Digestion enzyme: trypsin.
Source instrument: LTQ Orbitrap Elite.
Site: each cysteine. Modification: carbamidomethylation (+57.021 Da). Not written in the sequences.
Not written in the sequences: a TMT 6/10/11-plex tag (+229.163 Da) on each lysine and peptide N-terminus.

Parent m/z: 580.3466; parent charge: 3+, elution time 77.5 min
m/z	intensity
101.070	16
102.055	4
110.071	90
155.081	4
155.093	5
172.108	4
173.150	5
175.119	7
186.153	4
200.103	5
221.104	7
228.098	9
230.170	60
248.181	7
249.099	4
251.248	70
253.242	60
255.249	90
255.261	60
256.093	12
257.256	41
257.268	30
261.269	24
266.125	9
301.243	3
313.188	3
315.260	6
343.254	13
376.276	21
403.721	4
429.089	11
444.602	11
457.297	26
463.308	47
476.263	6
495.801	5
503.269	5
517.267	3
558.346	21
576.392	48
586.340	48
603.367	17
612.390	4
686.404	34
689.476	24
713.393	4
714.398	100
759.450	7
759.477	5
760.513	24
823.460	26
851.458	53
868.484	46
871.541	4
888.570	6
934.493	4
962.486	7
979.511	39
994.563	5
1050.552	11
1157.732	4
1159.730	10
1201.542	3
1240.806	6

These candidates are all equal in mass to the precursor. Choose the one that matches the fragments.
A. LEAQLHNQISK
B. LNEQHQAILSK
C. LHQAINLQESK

Selected: B, LNEQHQAILSK. Ion types: b and y; matched: 4 for A, 13 for B and 3 for C.

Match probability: 99%
Assignments:
| m/z | ion |
|---|---|
| 101.070 | Q immonium |
| 102.055 | E immonium |
| 110.071 | H immonium |
| 172.108 | int QA-CO |
| 200.103 | int QA |
| 230.170 | whole tag |
| 266.125 | int QH |
| 313.188 | int QAI |
| 315.260 | a1 |
| 343.254 | b1 |
| 376.276 | y1 |
| 457.297 | b2 |
| 463.308 | y2 |
| 517.267 | b7-NH3^2+ |
| 558.346 | a3 |
| 576.392 | y3 |
| 586.340 | b3 |
| 686.404 | a4 |
| 689.476 | y4 |
| 714.398 | b4 |
| 760.513 | y5 |
| 823.460 | a5 |
| 851.458 | b5 |
| 871.541 | y6-NH3 |
| 888.570 | y6 |
| 962.486 | b6-NH3 |
| 979.511 | b6 |
| 1050.552 | b7 |